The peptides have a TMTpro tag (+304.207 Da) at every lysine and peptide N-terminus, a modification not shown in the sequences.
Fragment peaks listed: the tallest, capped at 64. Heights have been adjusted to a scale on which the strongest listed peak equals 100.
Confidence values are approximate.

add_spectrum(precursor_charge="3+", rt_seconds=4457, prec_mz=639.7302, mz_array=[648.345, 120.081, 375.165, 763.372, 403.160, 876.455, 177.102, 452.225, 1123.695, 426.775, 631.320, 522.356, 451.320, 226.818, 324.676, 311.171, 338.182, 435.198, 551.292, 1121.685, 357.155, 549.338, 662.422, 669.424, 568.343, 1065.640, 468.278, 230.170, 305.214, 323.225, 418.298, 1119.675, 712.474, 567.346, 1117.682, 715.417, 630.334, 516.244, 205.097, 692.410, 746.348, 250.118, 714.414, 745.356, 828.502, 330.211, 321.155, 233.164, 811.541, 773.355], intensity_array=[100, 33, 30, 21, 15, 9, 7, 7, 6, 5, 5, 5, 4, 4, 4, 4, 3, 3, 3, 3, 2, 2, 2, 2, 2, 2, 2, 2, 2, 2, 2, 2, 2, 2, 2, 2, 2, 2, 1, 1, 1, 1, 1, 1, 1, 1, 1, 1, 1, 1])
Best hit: KDPWLFAK
Probability correct: 99%
Formula: C74[13C]21H148N14[15N]6O20; Monoisotopic mass: 1916.1705 Da; Explained intensity: 18%; Bond coverage: 5 of 7; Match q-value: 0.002; Taxon: Bdellovibrio bacteriovorus; Order taken from the database: K1-D2, P3-W4
Fragment ions: Imm-F 120.08, cleaved tag 305.21, b(2)²⁺ 426.78, y(1) 451.32, y(2) 522.36, b(4)²⁺ 568.34, y(3) 669.42, y(6) 1065.64

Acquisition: The sample material stems from Bdellovibrio bacteriovorus HD100. Sample conditions: strain: HD100 and K-12 MG1655; material: cell pellet; genotype: wild type; medium: Ca/HEPES buffer. The proteins underwent trypsin digestion. Instrument = Orbitrap Fusion Lumos.